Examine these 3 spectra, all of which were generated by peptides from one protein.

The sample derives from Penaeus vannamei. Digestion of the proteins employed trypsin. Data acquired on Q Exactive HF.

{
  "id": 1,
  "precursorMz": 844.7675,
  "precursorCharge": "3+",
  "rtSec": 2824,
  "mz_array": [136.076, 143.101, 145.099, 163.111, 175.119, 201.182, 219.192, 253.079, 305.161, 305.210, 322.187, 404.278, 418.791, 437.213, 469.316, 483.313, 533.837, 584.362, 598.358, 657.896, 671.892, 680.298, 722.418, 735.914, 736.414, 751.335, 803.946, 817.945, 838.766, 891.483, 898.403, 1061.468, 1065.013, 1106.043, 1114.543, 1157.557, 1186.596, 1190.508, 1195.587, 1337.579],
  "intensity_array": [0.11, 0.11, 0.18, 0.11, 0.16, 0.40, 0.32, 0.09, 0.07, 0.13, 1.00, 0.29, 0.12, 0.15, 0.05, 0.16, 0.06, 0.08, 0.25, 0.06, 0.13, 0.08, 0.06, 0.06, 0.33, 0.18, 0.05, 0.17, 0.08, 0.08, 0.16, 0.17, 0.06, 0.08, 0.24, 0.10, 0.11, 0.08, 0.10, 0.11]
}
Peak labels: 175.12 [y_1 +R] | 322.19 [y_2 +F] | 437.21 [y_3 +D] | 680.30 [y_5 +QD] | 751.34 [y_6 +A] | 898.40 [y_7 +F] | 1061.47 [y_8 +Y] | 1190.51 [y_9 +E] | 1337.58 [y_10 +F] | 1065.01 [y_14(2+)] | 404.28 [b_1 +(+304.21)-V] | 418.79 [b_2(2+) +K(+304.21)] | 483.31 [b_3(2+) +E] | 533.84 [b_4(2+) +T] | 598.36 [b_5(2+) +E] | 671.89 [b_6(2+) +F] | 736.41 [b_7(2+) +E] | 817.95 [b_8(2+) +Y] | 891.48 [b_9(2+) +F] | 1106.04 [b_13(2+)] | 305.16 [y_2-NH3] | 838.77 [parent-H2O(3+)] | 136.08 [imm. Y] | 305.21 [intact tag]
Possible identities:
1) (+304.21)-VK(+304.21)ETEFEYFAQDDFR - firm, 99%

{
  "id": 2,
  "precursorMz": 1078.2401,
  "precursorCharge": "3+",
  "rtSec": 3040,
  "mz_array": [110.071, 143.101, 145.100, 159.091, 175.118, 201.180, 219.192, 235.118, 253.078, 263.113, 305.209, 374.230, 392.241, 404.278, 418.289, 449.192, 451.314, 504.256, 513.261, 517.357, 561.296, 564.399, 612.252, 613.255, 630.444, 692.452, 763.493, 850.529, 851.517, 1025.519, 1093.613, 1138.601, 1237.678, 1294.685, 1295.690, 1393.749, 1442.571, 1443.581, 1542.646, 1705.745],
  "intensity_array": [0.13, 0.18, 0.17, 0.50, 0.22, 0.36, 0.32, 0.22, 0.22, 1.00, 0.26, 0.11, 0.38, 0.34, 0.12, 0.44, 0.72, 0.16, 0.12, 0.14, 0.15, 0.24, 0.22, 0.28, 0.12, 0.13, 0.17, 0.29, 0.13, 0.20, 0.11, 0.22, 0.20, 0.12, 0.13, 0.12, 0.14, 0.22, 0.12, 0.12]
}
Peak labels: 451.31 [y_1 +K(+304.21)] | 564.40 [y_2 +I] | 692.45 [y_3 +Q] | 763.49 [y_4 +A] | 850.53 [y_5 +S] | 1093.61 [y_7 +GW] | 1295.69 [y_9 +DS] | 392.24 [b_1 +(+304.21)-S] | 1025.52 [b_8] | 1138.60 [b_9 +L] | 1237.68 [b_10 +V] | 1294.69 [b_11 +G] | 1393.75 [b_12 +V] | 159.09 [imm. W] | 305.21 [intact tag]
Possible identities:
1) (+304.21)-SPSFGSGTLVGVGIGTESDSGWSAQIK(+304.21) - firm, 99%

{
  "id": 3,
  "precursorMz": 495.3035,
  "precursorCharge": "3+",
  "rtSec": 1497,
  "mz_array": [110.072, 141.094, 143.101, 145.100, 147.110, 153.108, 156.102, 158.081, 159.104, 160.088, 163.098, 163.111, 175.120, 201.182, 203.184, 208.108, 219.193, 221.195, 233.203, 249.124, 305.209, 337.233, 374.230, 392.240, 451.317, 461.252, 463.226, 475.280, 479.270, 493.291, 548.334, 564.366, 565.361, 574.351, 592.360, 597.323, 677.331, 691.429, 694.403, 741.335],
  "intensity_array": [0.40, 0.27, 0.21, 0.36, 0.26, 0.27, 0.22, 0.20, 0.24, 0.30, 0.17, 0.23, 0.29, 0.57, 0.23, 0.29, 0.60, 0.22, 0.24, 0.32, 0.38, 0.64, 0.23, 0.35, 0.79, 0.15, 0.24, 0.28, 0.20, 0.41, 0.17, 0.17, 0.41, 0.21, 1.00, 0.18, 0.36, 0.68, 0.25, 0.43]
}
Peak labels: 451.32 [y_1 +K(+304.21)] | 565.36 [y_2 +N] | 694.40 [y_3 +E] | 392.24 [b_1 +(+304.21)-S] | 493.29 [b_2 +T] | 592.36 [b_3 +V] | 691.43 [b_4 +V] | 548.33 [y_2-NH3] | 475.28 [b_2-H2O] | 574.35 [b_3-H2O] | 564.37 [a_3]
Possible identities:
1) (+304.21)-STVVVENK(+304.21) - firm, 99%

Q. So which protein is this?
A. protein-glutamine gamma-glutamyltransferase (C7M84_009443, A0A423T6S9).

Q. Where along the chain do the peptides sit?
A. SPSFGSGTLVGVGIGTESDSGWSAQIK (115-141), STVVVENK (541-548), VKETEFEYFAQDDFR (618-632).

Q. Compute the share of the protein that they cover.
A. That is 50 of 770 residues, so 6%.